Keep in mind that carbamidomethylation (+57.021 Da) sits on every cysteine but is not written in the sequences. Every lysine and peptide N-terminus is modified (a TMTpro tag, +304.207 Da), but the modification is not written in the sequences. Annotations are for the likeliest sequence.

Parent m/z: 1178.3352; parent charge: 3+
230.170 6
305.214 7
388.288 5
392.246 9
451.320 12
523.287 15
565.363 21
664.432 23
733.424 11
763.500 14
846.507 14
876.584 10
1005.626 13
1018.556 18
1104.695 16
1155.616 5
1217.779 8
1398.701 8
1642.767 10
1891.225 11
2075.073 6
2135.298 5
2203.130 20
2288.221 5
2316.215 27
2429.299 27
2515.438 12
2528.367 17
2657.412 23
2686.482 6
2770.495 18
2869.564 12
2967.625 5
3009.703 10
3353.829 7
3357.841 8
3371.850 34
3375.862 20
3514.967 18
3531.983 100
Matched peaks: y1 (451.320), y2 (565.363), y3 (664.432), y4 (763.500), y5 (876.584), y6 (1005.626), y7 (1104.695), y8 (1217.779), y11 (1891.225), y13 (2135.298), y16 (2515.438), b1 (392.246), b2 (523.287), b4 (733.424), b5 (846.507), b7 (1018.556), b8 (1155.616), b10 (1398.701), b12 (1642.767), b13 (2075.073), b14 (2203.130), b15 (2316.215), b16 (2429.299), b17 (2528.367), b18 (2657.412), b19 (2770.495), b20 (2869.564), a15 (2288.221), cleaved tag (305.214)
Peptide: SMPLIGDHQDEDKQLIVELVVNK
Chance of being right: 0.99
PTMs: only the fixed ones; Calculated mass: 3531.9792 Da; Precursor mass error: +1.3 ppm; Bonds covered: 18 of 22; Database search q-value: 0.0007; Protein match: Synapsin-1 (Syn1, P09951); Protein positions: 391-413; Species: Rattus norvegicus

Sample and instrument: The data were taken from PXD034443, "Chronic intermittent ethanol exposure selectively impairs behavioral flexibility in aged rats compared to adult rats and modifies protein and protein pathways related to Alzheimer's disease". The sample analysed here came from Rattus norvegicus. Sample conditions: material: hippocampus; time: aged (70 weeks old at start); tmt mix: ethanol gavage and water gavage rats; fraction: 6. Digestion enzyme: trypsin. MS/MS acquired on Q Exactive HF.